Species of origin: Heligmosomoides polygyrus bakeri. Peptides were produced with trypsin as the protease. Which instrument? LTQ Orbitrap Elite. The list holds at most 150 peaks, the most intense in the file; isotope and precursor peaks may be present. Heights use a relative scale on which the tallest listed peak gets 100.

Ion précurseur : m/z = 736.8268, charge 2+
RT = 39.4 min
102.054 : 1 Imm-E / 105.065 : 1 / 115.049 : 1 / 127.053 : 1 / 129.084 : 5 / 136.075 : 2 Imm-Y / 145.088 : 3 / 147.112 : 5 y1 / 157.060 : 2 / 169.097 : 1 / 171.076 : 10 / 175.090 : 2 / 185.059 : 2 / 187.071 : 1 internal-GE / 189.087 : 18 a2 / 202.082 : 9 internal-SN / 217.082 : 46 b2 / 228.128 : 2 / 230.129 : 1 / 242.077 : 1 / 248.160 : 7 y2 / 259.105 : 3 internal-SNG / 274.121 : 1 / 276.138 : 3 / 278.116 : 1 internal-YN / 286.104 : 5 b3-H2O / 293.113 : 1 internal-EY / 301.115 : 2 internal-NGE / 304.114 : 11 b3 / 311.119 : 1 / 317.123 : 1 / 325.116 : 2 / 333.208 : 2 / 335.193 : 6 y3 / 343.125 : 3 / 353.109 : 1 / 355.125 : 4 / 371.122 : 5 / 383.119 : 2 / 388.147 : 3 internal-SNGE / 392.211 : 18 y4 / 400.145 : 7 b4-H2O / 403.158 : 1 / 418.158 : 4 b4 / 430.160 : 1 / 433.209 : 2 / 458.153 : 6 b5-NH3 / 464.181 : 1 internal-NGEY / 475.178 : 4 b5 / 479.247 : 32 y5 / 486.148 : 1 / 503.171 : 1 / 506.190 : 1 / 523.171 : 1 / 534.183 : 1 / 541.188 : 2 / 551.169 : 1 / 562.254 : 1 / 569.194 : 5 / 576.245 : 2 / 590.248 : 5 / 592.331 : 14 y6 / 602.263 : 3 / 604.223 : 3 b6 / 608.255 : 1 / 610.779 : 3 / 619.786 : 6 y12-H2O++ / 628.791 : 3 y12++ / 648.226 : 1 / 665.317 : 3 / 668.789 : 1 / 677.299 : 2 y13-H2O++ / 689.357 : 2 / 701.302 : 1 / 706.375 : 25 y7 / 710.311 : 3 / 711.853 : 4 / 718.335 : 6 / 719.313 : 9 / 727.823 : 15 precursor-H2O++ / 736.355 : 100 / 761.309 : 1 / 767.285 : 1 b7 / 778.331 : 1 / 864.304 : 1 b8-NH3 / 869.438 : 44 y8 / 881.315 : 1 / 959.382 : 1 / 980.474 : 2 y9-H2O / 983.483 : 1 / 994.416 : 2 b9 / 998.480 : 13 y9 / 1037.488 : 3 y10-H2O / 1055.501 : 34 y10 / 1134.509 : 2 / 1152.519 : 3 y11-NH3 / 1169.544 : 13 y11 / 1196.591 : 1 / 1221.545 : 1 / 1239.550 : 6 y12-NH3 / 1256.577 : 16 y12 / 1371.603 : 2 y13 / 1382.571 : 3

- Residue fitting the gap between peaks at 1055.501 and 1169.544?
  The spacing of 114.043 matches asparagine (N), whose residue mass is 114.043.

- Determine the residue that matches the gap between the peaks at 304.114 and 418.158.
  Observed difference: 114.044. Matching residue: asparagine (N). Residue mass: 114.043.

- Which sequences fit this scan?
  1. TDSNGEYNLSGSTK (prob. 0.99)

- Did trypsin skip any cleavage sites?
  Missed sites: 0.

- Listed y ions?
  y1, y2, y3, y4, y5, y6, y7, y8, y9, y10, y11, y12 and y13.

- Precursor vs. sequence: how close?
  Referenced to the computed m/z of 736.8286, the error is -2.5 ppm.